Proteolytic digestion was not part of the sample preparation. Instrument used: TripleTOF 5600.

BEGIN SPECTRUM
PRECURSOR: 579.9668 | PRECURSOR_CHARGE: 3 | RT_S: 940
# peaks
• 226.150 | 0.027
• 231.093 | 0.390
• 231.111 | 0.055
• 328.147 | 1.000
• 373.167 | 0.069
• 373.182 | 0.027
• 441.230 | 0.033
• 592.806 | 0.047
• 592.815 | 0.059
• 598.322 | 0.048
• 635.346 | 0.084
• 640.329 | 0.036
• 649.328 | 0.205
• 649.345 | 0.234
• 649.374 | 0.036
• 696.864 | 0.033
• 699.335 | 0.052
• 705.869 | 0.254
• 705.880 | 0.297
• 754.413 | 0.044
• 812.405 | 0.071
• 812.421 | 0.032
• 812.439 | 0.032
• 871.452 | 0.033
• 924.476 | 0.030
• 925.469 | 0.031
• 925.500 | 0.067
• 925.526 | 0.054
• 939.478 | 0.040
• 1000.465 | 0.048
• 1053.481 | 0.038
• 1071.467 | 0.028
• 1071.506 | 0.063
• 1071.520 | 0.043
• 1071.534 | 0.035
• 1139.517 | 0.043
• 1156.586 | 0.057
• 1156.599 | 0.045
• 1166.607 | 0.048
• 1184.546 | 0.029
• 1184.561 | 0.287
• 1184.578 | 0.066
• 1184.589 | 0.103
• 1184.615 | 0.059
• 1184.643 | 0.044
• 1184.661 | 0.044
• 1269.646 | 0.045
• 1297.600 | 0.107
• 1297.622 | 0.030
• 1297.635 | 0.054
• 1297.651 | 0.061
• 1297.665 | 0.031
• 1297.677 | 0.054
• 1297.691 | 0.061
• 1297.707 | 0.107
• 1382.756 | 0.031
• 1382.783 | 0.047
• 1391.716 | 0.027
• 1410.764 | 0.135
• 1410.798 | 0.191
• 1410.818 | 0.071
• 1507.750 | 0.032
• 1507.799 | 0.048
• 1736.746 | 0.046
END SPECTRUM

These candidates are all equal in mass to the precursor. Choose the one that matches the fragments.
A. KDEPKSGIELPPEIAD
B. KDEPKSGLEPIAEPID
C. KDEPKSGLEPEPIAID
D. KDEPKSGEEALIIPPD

KDEPKSGEEALIIPPD, candidate D.

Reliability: 0.99
Explained peaks: 231.09 = y2 | 328.15 = y3 | 441.23 = y4 | 373.17 = b3 | 598.32 = b5 | 1000.47 = b9 | 1071.51 = b10 | 1184.58 = b11 | 592.81 = b11++ | 1297.67 = b12 | 649.33 = b12++ | 1410.76 = b13 | 705.88 = b13++ | 1507.80 = b14 | 754.41 = b14++ | 649.37 = y6-H2O | 1053.48 = b10-H2O | 1166.61 = b11-H2O | 640.33 = b12-H2O++ | 696.86 = b13-H2O++ | 1156.59 = a11 | 1382.76 = a13